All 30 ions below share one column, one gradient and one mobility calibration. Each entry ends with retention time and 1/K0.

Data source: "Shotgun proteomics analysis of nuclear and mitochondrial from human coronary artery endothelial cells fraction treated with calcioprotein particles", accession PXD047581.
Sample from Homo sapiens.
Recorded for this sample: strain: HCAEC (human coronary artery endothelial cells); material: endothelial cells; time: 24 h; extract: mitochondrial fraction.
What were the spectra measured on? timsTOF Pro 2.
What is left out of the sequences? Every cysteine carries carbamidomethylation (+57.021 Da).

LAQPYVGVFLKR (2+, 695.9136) RT 31.1 min; 1/K0 = 1.008
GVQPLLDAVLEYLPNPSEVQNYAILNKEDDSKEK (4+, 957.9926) RT 52.5 min; 1/K0 = 0.958
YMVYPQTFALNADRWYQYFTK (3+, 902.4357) RT 50.7 min; 1/K0 = 0.987
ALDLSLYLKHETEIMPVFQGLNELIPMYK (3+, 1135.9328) RT 52.9 min; 1/K0 = 1.170
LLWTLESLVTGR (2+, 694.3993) RT 50.5 min; 1/K0 = 0.976
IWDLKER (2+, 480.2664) RT 15.4 min; 1/K0 = 0.829
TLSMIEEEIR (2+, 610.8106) RT 30.1 min; 1/K0 = 0.896
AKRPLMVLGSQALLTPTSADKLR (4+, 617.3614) RT 31.7 min; 1/K0 = 0.905
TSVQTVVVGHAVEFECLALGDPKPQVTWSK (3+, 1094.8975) RT 44.8 min; 1/K0 = 1.174
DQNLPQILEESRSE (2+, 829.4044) RT 32.8 min; 1/K0 = 1.024
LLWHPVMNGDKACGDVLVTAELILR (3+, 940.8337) RT 49.1 min; 1/K0 = 1.060
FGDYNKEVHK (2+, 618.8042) RT 8.0 min; 1/K0 = 0.901
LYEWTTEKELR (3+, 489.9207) RT 21.6 min; 1/K0 = 0.779
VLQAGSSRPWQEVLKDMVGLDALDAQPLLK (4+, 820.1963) RT 51.5 min; 1/K0 = 1.044
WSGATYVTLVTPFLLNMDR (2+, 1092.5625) RT 53.1 min; 1/K0 = 1.236
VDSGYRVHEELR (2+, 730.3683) RT 10.3 min; 1/K0 = 0.981
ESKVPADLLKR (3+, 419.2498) RT 14.1 min; 1/K0 = 0.738
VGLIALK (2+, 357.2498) RT 25.0 min; 1/K0 = 0.717
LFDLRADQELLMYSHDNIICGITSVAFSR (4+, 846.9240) RT 51.8 min; 1/K0 = 1.051
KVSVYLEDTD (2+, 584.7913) RT 19.8 min; 1/K0 = 0.875
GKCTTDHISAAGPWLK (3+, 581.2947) RT 18.0 min; 1/K0 = 0.876
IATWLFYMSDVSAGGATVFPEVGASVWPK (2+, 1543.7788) RT 53.4 min; 1/K0 = 1.455
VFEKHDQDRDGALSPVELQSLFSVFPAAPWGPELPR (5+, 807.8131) RT 52.0 min; 1/K0 = 0.927
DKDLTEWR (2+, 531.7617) RT 14.2 min; 1/K0 = 0.849
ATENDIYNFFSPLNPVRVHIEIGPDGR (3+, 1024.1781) RT 49.1 min; 1/K0 = 1.099
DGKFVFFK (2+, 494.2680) RT 27.3 min; 1/K0 = 0.832
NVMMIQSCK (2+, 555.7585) RT 15.7 min; 1/K0 = 0.866
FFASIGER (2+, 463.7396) RT 22.5 min; 1/K0 = 0.790
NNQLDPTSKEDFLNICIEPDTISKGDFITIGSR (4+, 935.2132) RT 47.6 min; 1/K0 = 0.938
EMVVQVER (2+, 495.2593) RT 15.7 min; 1/K0 = 0.835